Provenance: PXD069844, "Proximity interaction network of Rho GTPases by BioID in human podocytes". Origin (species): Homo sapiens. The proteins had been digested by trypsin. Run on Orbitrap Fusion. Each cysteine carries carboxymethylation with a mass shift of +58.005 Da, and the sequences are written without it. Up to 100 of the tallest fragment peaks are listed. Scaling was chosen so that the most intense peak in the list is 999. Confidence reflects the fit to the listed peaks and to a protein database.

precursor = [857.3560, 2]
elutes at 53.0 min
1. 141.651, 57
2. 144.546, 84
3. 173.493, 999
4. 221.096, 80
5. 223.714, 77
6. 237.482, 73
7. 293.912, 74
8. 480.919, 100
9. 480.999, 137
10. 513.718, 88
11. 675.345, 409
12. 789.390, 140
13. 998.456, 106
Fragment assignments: 675.345 y_6, 789.390 y_7, 221.096 a_2
Ranked matches:
1. M(+15.99)TGESECLNPSTQSR - 60%
2. another sequence or form - 40%